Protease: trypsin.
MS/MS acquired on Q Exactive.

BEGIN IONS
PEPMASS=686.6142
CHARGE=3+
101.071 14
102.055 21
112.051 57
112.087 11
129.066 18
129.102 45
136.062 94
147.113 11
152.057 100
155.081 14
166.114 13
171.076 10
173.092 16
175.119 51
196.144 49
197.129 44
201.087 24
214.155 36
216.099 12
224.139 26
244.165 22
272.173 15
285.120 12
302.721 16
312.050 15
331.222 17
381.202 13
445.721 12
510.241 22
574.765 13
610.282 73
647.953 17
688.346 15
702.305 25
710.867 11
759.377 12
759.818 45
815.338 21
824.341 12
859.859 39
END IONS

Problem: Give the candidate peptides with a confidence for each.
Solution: QLAEDS[+79.9663]DAEEETEAERR
ID confidence: 0.99
Alternatives: n/a

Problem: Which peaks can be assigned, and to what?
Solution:
* 610.282 = y10 2+
* 175.119 = y1
* 759.818 = y13-H3PO4 2+
* 859.859 = y15-H3PO4 2+
* 214.155 = a2
* 224.139 = b2-H2O
* 702.305 = y12-H3PO4 2+
* 510.241 = y8 2+
* 102.055 = immonium E
* 331.222 = y2
* 101.071 = a1
* 166.114 = y2 2+
* 381.202 = y6 2+
* 574.765 = y9 2+
* 824.341 = y14-H3PO4 2+
* 445.721 = y7 2+
* 112.087 = immonium R-NH3

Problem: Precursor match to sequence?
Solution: From the calculated m/z, 686.6147, an error of -0.7 ppm follows.

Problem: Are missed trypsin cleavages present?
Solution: 1, C-terminal to R16.